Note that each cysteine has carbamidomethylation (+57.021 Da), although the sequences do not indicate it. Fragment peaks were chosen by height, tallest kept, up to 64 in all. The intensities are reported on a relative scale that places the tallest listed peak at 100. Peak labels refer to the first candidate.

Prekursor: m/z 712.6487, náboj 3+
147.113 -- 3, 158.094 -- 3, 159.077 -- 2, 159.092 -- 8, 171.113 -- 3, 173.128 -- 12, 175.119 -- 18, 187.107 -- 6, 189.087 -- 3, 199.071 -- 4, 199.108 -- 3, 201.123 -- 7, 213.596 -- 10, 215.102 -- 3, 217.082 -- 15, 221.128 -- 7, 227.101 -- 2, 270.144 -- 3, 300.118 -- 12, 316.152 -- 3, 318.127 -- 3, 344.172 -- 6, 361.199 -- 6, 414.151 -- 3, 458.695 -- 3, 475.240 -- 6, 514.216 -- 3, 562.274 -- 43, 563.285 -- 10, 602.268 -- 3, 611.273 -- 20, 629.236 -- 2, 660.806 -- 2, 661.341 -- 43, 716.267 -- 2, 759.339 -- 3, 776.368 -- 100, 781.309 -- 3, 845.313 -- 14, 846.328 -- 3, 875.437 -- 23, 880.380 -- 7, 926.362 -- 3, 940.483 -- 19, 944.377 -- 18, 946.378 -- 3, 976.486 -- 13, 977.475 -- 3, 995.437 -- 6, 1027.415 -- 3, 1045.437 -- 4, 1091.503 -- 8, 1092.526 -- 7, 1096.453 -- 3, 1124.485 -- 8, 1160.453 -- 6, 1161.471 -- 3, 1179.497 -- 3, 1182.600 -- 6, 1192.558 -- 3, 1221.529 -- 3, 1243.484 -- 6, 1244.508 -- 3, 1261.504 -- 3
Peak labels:
158.09	y(1)-NH3
159.08	b(2)
159.09	imm. W
173.13	int VT-CO
175.12	y(1)
187.11	int VS
189.09	int SE-CO
199.07	int SE-H2O
201.12	int VT
215.10	int VD
217.08	int SE
316.15	int SEV
344.17	y(2)-NH3
361.20	y(2)
414.15	b(8)-H2O^2
475.24	y(3)
514.22	b(10)-H2O^2
562.27	y(4)
629.24	b(6)
661.34	y(5)
716.27	b(7)
759.34	y(6)-NH3
776.37	y(6)
781.31	b(8)-CH4SO
845.31	b(8)
875.44	y(7)
880.38	b(9)-CH4SO
926.36	b(9)-H2O
944.38	b(9)
976.49	y(8)
1027.42	b(10)-H2O
1091.50	y(9)
1096.45	b(11)-CH4SO
1160.45	b(11)
1192.56	y(10)
1243.48	b(12)-H2O
1261.50	b(12)
Top candidate: GTM[Oxidation]GEHSEVTDTVDVSNWR
Posterior probability: 0.99
Theoretical neutral mass: 2134.9226 Da

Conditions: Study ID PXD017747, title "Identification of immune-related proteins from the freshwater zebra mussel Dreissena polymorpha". The sample derives from Dreissena polymorpha. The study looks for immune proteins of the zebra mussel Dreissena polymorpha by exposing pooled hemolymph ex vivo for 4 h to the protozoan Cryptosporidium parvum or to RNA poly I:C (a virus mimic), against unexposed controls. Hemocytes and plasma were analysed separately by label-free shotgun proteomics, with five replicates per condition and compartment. The peptides result from digestion with trypsin. Spectra from Q Exactive HF.